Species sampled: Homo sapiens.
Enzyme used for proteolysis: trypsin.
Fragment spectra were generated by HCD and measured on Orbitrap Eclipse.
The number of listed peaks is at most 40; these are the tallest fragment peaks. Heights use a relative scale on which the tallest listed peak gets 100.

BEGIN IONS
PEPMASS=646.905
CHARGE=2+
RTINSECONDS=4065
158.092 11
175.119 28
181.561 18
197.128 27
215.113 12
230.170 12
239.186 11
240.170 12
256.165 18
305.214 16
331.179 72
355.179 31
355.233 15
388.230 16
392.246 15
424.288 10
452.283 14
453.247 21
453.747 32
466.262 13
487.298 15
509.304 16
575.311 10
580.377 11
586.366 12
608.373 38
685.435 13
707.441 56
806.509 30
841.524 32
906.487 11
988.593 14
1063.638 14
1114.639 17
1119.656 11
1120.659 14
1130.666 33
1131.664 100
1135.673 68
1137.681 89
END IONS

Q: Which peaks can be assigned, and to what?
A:
- 175.12: y1 +R
- 388.23: y4 +GVG
- 487.30: y5 +V
- 586.37: y6 +V
- 685.44: y7 +V
- 841.52: y9 +GV
- 452.28: b1 +(+304.21)-F
- 509.30: b2 +G
- 608.37: b3 +V
- 707.44: b4 +V
- 806.51: b5 +V
- 158.09: y1-NH3
- 215.11: y2-NH3
- 424.29: a1
- 580.38: a3
- 256.17: int. GVV
- 355.23: int. GVVV
- 305.21: cleaved tag

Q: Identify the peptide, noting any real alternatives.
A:
1) (+304.21)-FGVVVVGVGR 99%